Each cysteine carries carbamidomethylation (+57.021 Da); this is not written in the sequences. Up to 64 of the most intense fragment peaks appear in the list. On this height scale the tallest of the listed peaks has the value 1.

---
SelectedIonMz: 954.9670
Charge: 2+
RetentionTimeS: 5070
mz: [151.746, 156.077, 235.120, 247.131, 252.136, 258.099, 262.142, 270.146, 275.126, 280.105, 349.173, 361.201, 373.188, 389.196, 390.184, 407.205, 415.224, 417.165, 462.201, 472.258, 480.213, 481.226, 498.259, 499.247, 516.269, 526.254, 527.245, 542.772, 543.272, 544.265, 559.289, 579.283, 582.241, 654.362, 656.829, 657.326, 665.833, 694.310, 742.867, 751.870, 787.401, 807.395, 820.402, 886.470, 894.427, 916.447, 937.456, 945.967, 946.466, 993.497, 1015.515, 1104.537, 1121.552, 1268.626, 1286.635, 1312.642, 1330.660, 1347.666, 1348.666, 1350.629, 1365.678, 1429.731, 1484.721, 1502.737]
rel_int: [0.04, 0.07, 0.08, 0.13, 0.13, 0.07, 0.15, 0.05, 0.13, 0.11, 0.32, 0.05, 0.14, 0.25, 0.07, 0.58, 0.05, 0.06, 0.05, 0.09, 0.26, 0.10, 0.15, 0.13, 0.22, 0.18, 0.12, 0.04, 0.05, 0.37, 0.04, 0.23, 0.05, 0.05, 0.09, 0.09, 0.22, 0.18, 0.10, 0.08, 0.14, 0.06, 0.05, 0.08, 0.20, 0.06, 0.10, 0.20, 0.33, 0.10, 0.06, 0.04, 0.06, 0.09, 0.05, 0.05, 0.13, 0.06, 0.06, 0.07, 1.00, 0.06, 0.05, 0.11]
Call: (ac)-LNHHPFQVSIDVMSDK (60%)
Measured neutral mass: 1907.919 Da
Matched peaks: 262.142 [y2], 349.173 [y3], 480.213 [y4], 579.283 [y5], 694.310 [y6], 807.395 [y7], 894.427 [y8], 993.497 [y9], 1121.552 [y10], 1268.626 [y11], 1365.678 [y12], 1502.737 [y13], 751.870 [y13²⁺], 820.402 [y14²⁺], 270.146 [b2], 407.205 [b3], 544.265 [b4], 916.447 [b7], 1015.515 [b8], 1330.660 [b11], 665.833 [b11²⁺], 1429.731 [b12], 462.201 [y4-H2O], 1104.537 [y10-NH3], 1347.666 [y12-H2O], 1484.721 [y13-H2O], 742.867 [y13-H2O²⁺], 252.136 [b2-H2O], 389.196 [b3-H2O], 526.254 [b4-H2O], 542.772 [b9-H2O²⁺], 1312.642 [b11-H2O], 656.829 [b11-H2O²⁺], 657.326 [b11-NH3²⁺], 516.269 [a4], 945.967 [precursor-H2O²⁺], 946.466 [precursor-NH3²⁺], 235.120 [int HP], 247.131 [int HH-CO], 275.126 [int HH], 373.188 [int PFQ], 415.224 [int VSID], 472.258 [int PFQV], 559.289 [int PFQVS], 543.272 [b9-H2O²⁺ iso1], 1348.666 [y12-H2O iso1]

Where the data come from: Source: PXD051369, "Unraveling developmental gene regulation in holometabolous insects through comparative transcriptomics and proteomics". The biological material was derived from Bombyx mori. Recorded for this sample: material: whole animal; time: pupa, day 3 post-pupation; stage: pupa. The digest was prepared with trypsin. Spectra from Orbitrap Exploris 480, fragmentation method HCD.